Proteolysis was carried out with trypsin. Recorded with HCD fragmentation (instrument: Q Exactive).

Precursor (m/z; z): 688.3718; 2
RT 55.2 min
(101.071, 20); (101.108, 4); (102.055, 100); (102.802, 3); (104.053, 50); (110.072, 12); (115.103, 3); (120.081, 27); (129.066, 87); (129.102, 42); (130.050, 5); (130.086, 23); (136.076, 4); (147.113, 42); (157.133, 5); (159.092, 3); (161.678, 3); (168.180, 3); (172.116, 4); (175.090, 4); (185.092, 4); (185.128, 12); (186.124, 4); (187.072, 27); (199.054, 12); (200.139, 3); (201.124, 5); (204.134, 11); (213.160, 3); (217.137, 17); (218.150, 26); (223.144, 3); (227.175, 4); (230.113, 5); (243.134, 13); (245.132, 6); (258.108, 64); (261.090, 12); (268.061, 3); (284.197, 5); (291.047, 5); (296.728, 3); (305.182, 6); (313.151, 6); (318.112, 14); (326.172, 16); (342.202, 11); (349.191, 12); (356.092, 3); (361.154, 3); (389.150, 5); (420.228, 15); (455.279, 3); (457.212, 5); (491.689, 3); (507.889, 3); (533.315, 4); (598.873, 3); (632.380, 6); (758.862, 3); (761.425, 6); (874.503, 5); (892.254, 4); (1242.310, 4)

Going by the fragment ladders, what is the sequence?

The precursor's neutral mass is 1374.729 Da, given m/z 688.3718 and charge 2+.

Starting from water plus a proton (19.018), the y series reads from the C-terminus:
y1 147.113: +128.095 = K
y2 218.150: +71.037 = A
y3 349.191: +131.041 = M
y4 420.228: +71.037 = A
y5 533.315: +113.087 = L/I
y6 632.380: +99.065 = V
y7 761.425: +129.045 = E
y8 874.503: +113.078 = L/I
What remains between the final y ion and the whole peptide (MH+)? 501.23 = a gap (residues unknown)

b series, reading in from the N-terminus, initial value a proton (1.007):
b(n) 129.066: +128.059 = a gap that fits Q, or A + G (order open)
b(n) 258.108: +129.042 = E
b(n) 389.150: +131.042 = M

The complement of y 874.503 lies 113.09 from b 389.150: L/I

These steps get as far as [128.059]EMLLEVLAMAK, leaving the gaps open. L stands for leucine or isoleucine, which have the same mass.

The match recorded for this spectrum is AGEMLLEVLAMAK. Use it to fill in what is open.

128.059 = AG (calculated 128.059)
The whole peptide comes to 1374.725 Da, against 1374.729 measured.

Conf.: firm
Ion assignments:
ion	m/z
immonium E	102.055
b2	129.066
b3	258.108
immonium M	104.053
y1-H2O	129.102
y1	147.113
int(GE)	187.072
y2	218.150
y1-NH3	130.086
a2	101.071
int(ML-CO)	217.137
y4	420.228
int(GEM)	318.112
int(LE)	243.134
int(EM)	261.090
y3	349.191
int(LA)	185.128
int(LEV)	342.202
int(ML)	245.132
y6	632.380
y7	761.425
int(VLA)	284.197
b4	389.150
a3	230.113
int(LA-CO)	157.133
y8	874.503
y2-NH3	201.124
int(LL)	227.175
y5	533.315
immonium K	101.108
int(VL)	213.160
a4	361.154
y2-H2O	200.139